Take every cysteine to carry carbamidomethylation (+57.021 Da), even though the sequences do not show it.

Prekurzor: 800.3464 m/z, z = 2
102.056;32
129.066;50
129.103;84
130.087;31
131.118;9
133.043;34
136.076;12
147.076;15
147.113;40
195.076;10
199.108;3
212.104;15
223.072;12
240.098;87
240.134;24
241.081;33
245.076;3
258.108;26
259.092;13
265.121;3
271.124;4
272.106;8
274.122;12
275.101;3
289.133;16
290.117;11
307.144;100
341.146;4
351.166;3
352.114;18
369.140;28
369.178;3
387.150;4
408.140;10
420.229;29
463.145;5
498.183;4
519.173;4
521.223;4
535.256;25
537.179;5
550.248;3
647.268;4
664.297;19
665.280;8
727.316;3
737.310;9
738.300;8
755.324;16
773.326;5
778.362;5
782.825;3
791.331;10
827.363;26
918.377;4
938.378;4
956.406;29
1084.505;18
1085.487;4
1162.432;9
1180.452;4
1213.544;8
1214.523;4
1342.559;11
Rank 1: EQEEKEYEDLCK
Est. probability: 99%
Formula: C66H102N16O28S; Calculated mass: 1598.6770 Da; Error: +0.8 ppm; Cleavages seen: 10 of 11; Source protein: Heat shock protein 80 (hsp80, Q1K7L5); Organism: Neurospora crassa; Measured neutral mass: 1598.678 Da
Labelled peaks: 147.113 (y1+ +K); 307.144 (y2+ +C); 420.229 (y3+ +L); 535.256 (y4+ +D); 664.297 (y5+ +E); 827.363 (y6+ +Y); 956.406 (y7+ +E); 1084.505 (y8+ +K); 1213.544 (y9+ +E); 258.108 (b2+ +EQ); 387.150 (b3+ +E); 773.326 (b6+ +EKE); 1180.452 (b9+ +YED); 129.103 (y1-H2O+); 130.087 (y1-NH3+); 289.133 (y2-H2O+); 290.117 (y2-NH3+); 727.316 (y11-NH3++); 240.098 (b2-H2O+); 241.081 (b2-NH3+); 369.140 (b3-H2O+); 498.183 (b4-H2O+); 755.324 (b6-H2O+); 918.377 (b7-H2O+); 102.056 (a1+); 791.331 (p-H2O++); 245.076 (internal ED); 259.092 (internal EE); 274.122 (internal LC); 408.140 (internal YED); 521.223 (internal YEDL); 550.248 (internal EKEY); 133.043 (imm. C(cam)); 136.076 (imm. Y)

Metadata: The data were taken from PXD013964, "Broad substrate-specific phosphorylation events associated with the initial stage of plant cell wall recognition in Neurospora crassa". Material from Neurospora crassa was analysed. Sample conditions: strain: FGSC 2489; genotype: wild type; medium: Vogel's salts, pre-grown on 2% sucrose; treatment: D-galacturonic acid + L-rhamnose; dose: 1 mM each; time: 2 minute. The protease used was trypsin. The measurements were made on Q Exactive.